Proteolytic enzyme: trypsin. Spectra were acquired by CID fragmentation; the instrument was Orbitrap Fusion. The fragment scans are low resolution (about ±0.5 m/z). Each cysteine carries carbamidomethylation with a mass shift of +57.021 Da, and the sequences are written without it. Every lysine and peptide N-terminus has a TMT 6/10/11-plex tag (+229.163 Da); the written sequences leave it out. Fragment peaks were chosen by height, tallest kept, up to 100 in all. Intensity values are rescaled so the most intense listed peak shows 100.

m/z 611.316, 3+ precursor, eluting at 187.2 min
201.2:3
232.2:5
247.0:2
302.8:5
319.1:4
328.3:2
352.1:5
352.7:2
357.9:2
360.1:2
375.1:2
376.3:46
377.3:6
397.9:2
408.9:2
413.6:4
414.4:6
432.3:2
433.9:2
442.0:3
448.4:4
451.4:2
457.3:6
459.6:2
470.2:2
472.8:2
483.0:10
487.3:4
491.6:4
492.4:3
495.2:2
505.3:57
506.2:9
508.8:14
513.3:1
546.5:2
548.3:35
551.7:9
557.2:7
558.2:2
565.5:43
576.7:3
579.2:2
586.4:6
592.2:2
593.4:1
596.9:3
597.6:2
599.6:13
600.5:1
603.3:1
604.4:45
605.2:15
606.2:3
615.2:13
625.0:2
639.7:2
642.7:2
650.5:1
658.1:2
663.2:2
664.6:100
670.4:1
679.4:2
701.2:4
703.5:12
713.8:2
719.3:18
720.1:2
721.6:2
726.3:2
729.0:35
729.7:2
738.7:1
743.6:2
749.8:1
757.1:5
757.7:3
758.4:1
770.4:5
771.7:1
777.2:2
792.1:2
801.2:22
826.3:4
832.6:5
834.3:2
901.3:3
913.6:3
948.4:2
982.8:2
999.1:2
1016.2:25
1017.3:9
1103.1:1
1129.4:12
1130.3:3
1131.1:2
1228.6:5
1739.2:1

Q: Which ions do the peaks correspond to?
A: y1 (376.3), y2 (505.3), y3 (604.4), y3^2 (302.8), y4 (703.5), y8^2 (597.6), b4 (770.4), b5 (901.3), b6 (1016.2), b6^2 (508.8), b7 (1129.4), b7^2 (565.5), b8 (1228.6), b9^2 (664.6), b10^2 (729.0), y2-H2O (487.3), y3-H2O (586.4), y6-H2O^2 (457.3), b8^2 or b9-H3PO4^2 (615.2), y1 M+1 (377.3), y2 M+1 (506.2), y3 M+1 (605.2), b6 M+1 (1017.3), b7 M+1 (1130.3)

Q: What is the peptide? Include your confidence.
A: S(ph)IEMMDIVVEK, probability 0.99

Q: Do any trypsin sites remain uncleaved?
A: No missed cleavages.